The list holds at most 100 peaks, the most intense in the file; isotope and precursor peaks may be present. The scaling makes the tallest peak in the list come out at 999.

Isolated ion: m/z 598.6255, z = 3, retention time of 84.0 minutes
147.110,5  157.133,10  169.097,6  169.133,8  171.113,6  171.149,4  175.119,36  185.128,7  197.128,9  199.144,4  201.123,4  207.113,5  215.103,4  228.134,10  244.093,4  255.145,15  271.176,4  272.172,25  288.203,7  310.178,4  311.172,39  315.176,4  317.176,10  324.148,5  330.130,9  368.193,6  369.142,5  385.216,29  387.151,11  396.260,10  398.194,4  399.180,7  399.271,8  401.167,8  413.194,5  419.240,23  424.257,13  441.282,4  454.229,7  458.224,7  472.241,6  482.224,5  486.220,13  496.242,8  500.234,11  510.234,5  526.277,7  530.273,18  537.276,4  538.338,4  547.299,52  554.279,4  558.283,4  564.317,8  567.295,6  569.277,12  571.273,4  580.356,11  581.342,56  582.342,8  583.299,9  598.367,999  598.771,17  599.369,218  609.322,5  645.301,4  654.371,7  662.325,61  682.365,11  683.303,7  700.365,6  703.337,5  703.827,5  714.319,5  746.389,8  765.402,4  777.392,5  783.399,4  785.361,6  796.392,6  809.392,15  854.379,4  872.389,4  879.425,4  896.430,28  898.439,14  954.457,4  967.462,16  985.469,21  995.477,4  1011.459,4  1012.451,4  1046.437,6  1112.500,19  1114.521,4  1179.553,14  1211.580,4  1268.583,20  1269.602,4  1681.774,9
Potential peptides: {"LAGFHGVTDSFDQFPR": "99%"}
PTMs: none
Chemical formula: C82H116N22O24
Mass error: +0.8 ppm
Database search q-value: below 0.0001
Protein: AAA+ ATPase domain-containing protein (g.17848, A0A1B6FB23)
Protein positions: 1399-1414
Ions assigned: {"157.133": "a2", "175.119": "y1", "185.128": "b2", "201.123": "int(VT)", "244.093": "int(DQ)", "255.145": "y2-NH3", "272.172": "y2", "399.180": "int(GFHG)", "413.194": "int(AGFH)", "419.240": "y3", "526.277": "b5", "530.273": "y4-NH3", "547.299": "y4", "583.299": "b6", "645.301": "y5-NH3", "654.371": "a7", "662.325": "y5", "682.365": "b7", "703.337": "y12^2", "765.402": "b8-H2O", "809.392": "y6", "896.430": "y7", "898.439": "b9", "967.462": "b10-H2O", "985.469": "b10", "1011.459": "y8", "1112.500": "y9", "1114.521": "b11-H2O", "1211.580": "y10", "1268.583": "y11"}

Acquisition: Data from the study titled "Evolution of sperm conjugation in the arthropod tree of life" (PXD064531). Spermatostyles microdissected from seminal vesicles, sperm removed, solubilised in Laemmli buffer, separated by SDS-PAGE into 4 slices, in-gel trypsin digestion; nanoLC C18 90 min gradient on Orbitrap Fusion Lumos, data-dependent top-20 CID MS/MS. The sample: organism: Cuerna striata; material: spermatostyles (pooled from several males); extract: SDS-PAGE gel slice, in-gel tryptic digest; fraction: gel slice 2. Protease used: trypsin. The experiment used Orbitrap Fusion Lumos as its mass spectrometer.